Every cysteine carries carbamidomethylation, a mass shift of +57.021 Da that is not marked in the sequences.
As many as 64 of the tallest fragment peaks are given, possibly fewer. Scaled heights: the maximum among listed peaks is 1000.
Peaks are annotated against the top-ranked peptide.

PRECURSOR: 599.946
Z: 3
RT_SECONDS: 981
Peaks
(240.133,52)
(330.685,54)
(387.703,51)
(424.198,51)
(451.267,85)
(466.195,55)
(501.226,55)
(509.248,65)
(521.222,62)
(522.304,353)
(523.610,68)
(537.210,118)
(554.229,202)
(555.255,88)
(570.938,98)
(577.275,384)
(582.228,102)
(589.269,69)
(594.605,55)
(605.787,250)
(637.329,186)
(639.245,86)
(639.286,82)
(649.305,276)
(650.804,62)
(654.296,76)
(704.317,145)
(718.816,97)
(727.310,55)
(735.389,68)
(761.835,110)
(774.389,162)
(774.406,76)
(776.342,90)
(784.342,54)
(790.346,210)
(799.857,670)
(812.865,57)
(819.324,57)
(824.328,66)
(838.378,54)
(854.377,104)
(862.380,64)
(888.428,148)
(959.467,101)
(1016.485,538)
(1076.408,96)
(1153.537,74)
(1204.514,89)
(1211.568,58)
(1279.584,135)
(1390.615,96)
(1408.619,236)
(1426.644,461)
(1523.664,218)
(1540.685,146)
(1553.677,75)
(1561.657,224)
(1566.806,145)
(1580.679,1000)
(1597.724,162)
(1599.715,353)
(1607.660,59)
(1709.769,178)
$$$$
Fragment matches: b3-H2O at 240.133, y6^2+ at 387.703, y3 at 451.267, b5 at 501.226, y4 at 522.304, y16^3+ at 570.938, y10^2+ at 577.275, y11^2+ at 605.787, y5 at 637.329, y12^2+ at 649.305, y14-H2O^2+ at 761.835, y6 at 774.389, y15-H2O^2+ at 790.346, y7 at 888.428, y8 at 959.467, y9 at 1016.485, y10 at 1153.537, y12-H2O at 1279.584, y13-H2O at 1408.619, y13 at 1426.644, y14-NH3 at 1523.664, y14 at 1540.685, y15-NH3 at 1580.679, y15 at 1597.724
Sequences that fit:
1. SLGNESGHGANHDALYR - confident, 99%
Molecular formula: C74H112N26O27
Theoretical neutral mass: 1796.8190 Da
Organism: Escherichia coli
Observed mass: 1796.816 Da
Peptide ends: one end was not made by the enzyme

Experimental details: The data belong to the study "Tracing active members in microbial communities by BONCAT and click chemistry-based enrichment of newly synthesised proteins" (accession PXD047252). Organisms in this study: Saccharomyces cerevisiae and Escherichia coli str. K-12 substr. W3110. The study develops a workflow to enrich newly synthesised proteins labelled by BONCAT (azidohomoalanine) using click chemistry and streptavidin affinity capture for metaproteomics. It was tested on a mixture of AHA-labelled E. coli shifted from glucose to lactose and unlabelled yeast. It was then applied to a laboratory biogas reactor community shifted from glucose to ethanol. Sample conditions: extract: newly synthesised protein eluate (amino acid-blocked streptavidin beads). The protease here was trypsin. Measurements were performed with Bruker Daltonics timsTOF series as the instrument.